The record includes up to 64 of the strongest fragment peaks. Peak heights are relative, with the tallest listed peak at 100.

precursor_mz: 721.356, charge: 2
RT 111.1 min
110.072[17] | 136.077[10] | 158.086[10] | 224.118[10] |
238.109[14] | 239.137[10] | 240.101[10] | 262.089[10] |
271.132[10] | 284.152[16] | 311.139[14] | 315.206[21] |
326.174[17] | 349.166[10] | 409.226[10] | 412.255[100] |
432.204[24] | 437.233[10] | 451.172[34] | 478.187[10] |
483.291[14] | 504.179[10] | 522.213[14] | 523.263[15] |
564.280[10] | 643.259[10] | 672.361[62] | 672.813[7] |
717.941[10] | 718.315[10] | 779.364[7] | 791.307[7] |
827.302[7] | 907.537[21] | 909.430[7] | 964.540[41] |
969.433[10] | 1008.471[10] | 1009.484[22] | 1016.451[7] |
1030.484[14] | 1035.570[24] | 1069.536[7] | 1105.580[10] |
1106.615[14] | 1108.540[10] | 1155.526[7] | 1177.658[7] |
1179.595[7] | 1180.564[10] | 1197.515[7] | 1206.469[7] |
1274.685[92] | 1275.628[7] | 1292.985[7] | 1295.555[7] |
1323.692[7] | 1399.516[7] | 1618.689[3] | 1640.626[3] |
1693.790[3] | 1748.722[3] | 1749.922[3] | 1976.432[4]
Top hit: PS(ph)AAAGPVEVAPPAK
Confidence: 98%
Calculated monoisotopic mass: 1440.7014 Da
Explained intensity: 32%
Cleavages seen: 8 of 14
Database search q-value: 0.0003
Precursor neutral mass: 1440.697 Da
Residues whose order the peaks leave open: P1-S2, P7-V10, P13-K15
Fragment matches: y3 = 315.21, y4 = 412.26, y5 = 483.29, precursor-H3PO4^2 = 672.36, y9 = 907.54, y10 = 964.54, y11 = 1035.57, y12 = 1106.62, y13 = 1177.66

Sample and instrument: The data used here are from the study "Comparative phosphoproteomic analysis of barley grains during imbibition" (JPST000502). Experimental condition: organism: Hordeum vulgare; strain: Golden Promise; material: embryo; extract: phosphopeptide enrichment (HAMMOC, titania). Digestion: trypsin. Measurements were performed with TripleTOF 5600 as the instrument.